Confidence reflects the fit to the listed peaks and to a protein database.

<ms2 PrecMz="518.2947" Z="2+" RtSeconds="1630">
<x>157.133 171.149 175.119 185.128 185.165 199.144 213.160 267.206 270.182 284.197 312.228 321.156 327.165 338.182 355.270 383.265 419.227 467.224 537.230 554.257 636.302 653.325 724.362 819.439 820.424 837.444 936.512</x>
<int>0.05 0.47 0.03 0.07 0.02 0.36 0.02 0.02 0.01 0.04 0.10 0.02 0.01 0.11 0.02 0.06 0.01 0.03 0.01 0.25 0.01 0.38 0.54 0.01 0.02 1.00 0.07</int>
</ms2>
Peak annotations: y7 at 837.444, y6 at 724.362, a2 at 171.149, y5 at 653.325, b2 at 199.144, y4 at 554.257, y2 at 338.182, b3 at 312.228, internal LA at 185.128, y8 at 936.512, b4 at 383.265, internal LA-CO at 157.133, internal VLA at 284.197, y1 at 175.119, y3 at 467.224, a4 at 355.270, internal VL at 213.160, y2-NH3 at 321.156, internal VL-CO at 185.165, y7-NH3 at 820.424, y5++ at 327.165, y4-NH3 at 537.230, y7++ at 419.227, y7-H2O at 819.439, y5-NH3 at 636.302
Rank 1: VVLAVSEYR
Conf.: 99%
Next best: nothing close
Formula: C47H78N12O14; Precursor error: -1.2 ppm; Share of listed intensity explained: 99%; Bonds covered: 8 of 8; Protein match: Acetyl-coenzyme A synthetase (acsA3, A0A0D8FSF9); Protein positions: 188-196; Measured neutral mass: 1034.575 Da; Order taken from the database: none

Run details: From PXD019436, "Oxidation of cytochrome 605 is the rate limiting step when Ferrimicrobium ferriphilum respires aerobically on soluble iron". organism=Ferrimicrobium acidiphilum DSM 19497. The sample: strain: DSM 19497; material: cells. The proteins were cleaved with trypsin. Instrument and fragmentation method: Orbitrap Fusion, HCD.